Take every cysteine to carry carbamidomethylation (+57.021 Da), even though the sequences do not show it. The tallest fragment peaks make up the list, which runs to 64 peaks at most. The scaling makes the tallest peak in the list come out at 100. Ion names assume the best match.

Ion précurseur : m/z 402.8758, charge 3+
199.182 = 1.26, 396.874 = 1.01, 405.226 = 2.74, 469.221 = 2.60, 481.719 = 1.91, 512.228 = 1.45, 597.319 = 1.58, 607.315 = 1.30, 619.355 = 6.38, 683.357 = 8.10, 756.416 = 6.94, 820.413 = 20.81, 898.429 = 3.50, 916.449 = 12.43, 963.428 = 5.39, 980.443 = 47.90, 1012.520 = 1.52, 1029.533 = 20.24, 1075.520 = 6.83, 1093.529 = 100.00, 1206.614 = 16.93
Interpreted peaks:
469.221: y3 +FM(+15.99)R
683.357: y4 +K(+86.04)
820.413: y5 +H
980.443: y6 +C
1093.529: y7 +L
405.226: y3-CH4SO
619.355: y4-CH4SO
756.416: y5-CH4SO
916.449: y6-CH4SO
1029.533: y7-CH4SO
199.182: a2
396.874: precursor-H2O 3+
1206.614: precursor
512.228: int(CHK(+86.04))
Candidate: ILCHK(+86.04)FM(+15.99)R
Estimated confidence: very likely
Could also be: n/a
Error: +0.5 ppm
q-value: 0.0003
Protein: Actin-related protein 2/3 complex subunit 4 (Arpc4, P59999)
Residues: 85-92
Measured neutral mass: 1205.606 Da
Order not fixed by the main ion series: F6-R8

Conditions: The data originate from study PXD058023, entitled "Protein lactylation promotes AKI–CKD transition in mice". The sample was obtained from Mus musculus. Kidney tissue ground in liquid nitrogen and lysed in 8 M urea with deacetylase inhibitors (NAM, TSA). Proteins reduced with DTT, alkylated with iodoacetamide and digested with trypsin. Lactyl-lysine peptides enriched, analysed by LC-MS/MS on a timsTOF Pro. Sample conditions: material: kidney. Proteins were subjected to digestion with trypsin. The experiment used timsTOF Pro as its mass spectrometer. The peak lists were processed by MaxQuant, which moves fragments of known charge to their 1+ m/z.